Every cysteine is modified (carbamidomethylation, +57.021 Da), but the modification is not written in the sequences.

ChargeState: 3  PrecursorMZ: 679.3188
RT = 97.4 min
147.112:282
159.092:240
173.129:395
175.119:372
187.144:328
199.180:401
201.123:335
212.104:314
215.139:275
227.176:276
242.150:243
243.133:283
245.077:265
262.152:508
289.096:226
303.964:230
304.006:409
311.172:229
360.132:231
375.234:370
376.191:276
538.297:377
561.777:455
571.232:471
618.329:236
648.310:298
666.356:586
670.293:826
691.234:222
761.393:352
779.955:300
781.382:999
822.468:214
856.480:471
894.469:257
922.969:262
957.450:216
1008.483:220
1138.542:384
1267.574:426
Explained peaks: 175.119: y1 +R, 262.152: y2 +S, 375.234: y3 +L, 538.297: y4 +Y, 666.356: y5 +Q, 781.382: y6 +D, 894.469: y7 +I, 1138.542: y9 +DE, 1267.574: y10 +E, 289.096: b3 +ACG, 360.132: b4 +A, 571.232: b6 +PN, 670.293: b7 +V, 173.129: LS-CO internal, 201.123: LS internal, 212.104: PN internal, 215.139: EI-CO internal, 243.133: EI internal, 245.077: ED internal, 311.172: PNV internal
Top hit: ACGAPNVVEDEIDQYLSR, 0.99
Modified residues: only the fixed ones
Formula: C85H134N24O32S
Theoretical neutral mass: 2034.9317 Da
Bond coverage: 13 of 17
Species: Bos taurus

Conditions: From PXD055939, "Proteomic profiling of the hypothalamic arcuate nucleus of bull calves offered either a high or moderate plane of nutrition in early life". The sample originates from Bos taurus. Experimental condition: material: hypothalamic arcuate nucleus. Digestion: trypsin. The spectra come from Q Exactive HF, and fragmentation was by HCD.